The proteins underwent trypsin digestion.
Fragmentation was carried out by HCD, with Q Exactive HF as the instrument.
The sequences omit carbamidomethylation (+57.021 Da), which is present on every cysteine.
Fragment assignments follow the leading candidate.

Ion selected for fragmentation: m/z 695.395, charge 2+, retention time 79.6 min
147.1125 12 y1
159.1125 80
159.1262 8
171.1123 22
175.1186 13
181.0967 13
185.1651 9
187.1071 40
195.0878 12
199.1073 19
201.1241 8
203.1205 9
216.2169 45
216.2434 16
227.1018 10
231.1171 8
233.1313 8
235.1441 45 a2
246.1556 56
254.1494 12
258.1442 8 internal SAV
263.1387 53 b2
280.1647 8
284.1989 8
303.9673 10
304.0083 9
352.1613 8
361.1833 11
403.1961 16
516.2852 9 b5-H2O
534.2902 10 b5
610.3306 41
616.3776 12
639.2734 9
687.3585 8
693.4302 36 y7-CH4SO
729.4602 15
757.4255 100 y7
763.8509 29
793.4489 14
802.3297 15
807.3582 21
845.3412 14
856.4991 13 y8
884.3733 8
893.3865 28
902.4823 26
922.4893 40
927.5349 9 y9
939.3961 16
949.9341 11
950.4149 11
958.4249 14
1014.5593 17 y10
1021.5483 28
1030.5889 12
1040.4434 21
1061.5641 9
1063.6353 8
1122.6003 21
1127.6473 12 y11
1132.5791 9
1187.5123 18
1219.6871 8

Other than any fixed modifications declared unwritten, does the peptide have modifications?
Yes, it has oxidation on M12.

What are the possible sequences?
1. YVISAVPPVLGM[+15.9949]K (prob. 0.99)
Probable second peptide in the scan: SVIGDSPELFTHYYDDAR, 3+, precursor 695.66. Ions: 175.1186 = y1 | 187.1071 = b2 | 246.1556 = y2 | 361.1833 = y3 | 639.2734 = y5 | 802.3297 = y6 | 939.3961 = y7 | 1040.4434 = y8 | 1187.5123 = y9